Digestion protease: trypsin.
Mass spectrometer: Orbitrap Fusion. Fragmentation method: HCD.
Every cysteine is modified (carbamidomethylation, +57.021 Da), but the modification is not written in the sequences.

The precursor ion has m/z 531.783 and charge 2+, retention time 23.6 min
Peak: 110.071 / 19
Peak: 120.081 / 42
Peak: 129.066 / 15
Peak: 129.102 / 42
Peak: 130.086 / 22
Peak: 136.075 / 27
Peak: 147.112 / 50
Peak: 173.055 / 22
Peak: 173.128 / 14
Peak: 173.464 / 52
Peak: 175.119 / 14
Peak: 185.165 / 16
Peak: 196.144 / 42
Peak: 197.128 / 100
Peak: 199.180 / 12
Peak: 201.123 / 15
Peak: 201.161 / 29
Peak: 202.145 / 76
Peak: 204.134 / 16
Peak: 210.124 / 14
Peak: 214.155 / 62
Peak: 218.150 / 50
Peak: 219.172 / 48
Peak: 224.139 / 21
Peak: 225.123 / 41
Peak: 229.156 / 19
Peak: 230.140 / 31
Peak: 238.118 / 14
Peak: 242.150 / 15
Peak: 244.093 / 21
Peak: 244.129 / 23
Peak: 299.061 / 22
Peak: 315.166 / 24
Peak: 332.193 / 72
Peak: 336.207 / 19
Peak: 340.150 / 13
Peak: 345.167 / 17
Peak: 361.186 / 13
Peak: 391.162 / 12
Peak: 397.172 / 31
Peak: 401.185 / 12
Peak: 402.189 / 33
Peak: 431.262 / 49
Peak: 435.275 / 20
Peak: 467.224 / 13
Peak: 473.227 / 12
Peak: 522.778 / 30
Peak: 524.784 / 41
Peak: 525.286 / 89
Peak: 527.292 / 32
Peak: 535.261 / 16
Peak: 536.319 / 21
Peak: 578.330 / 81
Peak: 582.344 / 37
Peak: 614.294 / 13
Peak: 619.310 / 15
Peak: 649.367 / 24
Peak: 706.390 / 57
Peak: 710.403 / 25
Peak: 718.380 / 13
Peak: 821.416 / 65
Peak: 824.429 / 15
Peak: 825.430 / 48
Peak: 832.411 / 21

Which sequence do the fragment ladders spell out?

Precursor at m/z 531.783 and 2+, hence neutral mass 1061.551 Da.

y ladder from the C-terminus, baseline water + proton = 19.018:
y1 147.112: +128.094 = K
y2 218.150: +71.038 = A
y3 332.193: +114.043 = N
y4 431.262: +99.069 = V
y5 578.330: +147.068 = F
y6 649.367: +71.037 = A
y7 706.390: +57.023 = G
y8 821.416: +115.026 = D
Subtract the last y ion from the whole peptide (MH+): 241.14 = a gap that may be L/I + Q (this step gives no order)

The steps fix [241.14]DGAFVNAK, where a mass stands for residues that they leave open.

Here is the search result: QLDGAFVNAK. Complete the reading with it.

The gap of 241.14 is QL, calculated 241.143.
Calculated mass 1061.551 Da; observed 1061.551 Da.

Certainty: 99%
Explained peaks: {"147.112": "y(1)", "218.150": "y(2)", "332.193": "y(3)", "431.262": "y(4)", "578.330": "y(5)", "649.367": "y(6)", "706.390": "y(7)", "821.416": "y(8)", "242.150": "b(2)", "129.102": "y(1)-H2O", "130.086": "y(1)-NH3", "201.123": "y(2)-NH3", "315.166": "y(3)-NH3", "224.139": "b(2)-H2O", "225.123": "b(2)-NH3", "340.150": "b(3)-NH3", "397.172": "b(4)-NH3", "467.224": "b(5)-H2O", "614.294": "b(6)-H2O", "214.155": "a(2)", "522.778": "precursor-H2O^2", "244.093": "int. DGA", "361.186": "int. FVN", "391.162": "int. DGAF", "120.081": "immonium F"}